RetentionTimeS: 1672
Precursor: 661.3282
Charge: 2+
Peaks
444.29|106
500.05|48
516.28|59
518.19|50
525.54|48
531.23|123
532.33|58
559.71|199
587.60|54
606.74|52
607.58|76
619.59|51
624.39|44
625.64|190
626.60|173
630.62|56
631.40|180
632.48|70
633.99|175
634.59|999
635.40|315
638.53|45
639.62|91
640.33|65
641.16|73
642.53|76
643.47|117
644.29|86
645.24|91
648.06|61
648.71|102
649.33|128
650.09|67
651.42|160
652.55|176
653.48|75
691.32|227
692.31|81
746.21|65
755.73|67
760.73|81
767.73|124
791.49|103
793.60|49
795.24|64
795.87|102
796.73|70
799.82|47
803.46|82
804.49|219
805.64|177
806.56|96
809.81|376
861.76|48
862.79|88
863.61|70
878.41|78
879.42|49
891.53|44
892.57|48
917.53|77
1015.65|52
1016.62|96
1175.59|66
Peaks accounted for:
- 444.29: y4
- 531.23: y5 +S
- 691.32: y6 +C(cam)
- 804.49: y7 +L
- 917.53: y8 +L
- 518.19: b5
- 631.40: b6 +L
- 791.49: b7 +C(cam)
- 878.41: b8 +S
- 1175.59: b11 +PEA
- 652.55: precursor-18^2+
- 532.33: y5 iso1
- 632.48: b6 iso1
- 692.31: y6 iso1
- 879.42: b8 iso1
ID: GFAELLC(cam)SPEAK (very high)
Theoretical neutral mass: 1320.6384 Da | Precursor mass error: +2.6 ppm | From protein: Trifunctional_enzyme_alpha_subunit_-_mitochondrial_precursor-like_protein (LINF_260020500, A0A6L0XL90) | Species: Leishmania infantum | Neutral mass: 1320.642 Da | Stretches of unproven order: G1-E4, P9-A11

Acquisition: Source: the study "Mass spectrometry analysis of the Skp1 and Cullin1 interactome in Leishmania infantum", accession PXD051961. Source species: Leishmania infantum. Affinity purification–mass spectrometry was used to define the interactomes of the Cullin-1-RING ligase components SKP1 and CUL1 in Leishmania infantum promastigotes. Lines expressing endogenously tagged 3xmyc-mCherry::SKP1 or 3xmyc-mCherry::CUL1 (three replicates each) were immunoprecipitated with anti-myc beads and compared to the untagged parental Cas9 T7 line (two replicates) as a negative control. Sample conditions: material: promastigote cells; genotype: 3xmyc-mCherry::SKP1 tagged; treatment: anti-myc pull-down, bait SKP1; extract: anti-myc immunoprecipitate, on-bead tryptic digest. Peptides were generated by digestion with trypsin. The instrument in this experiment was LTQ Orbitrap Velos; ions were fragmented by CID. The fragment scans are low resolution (about ±0.5 m/z).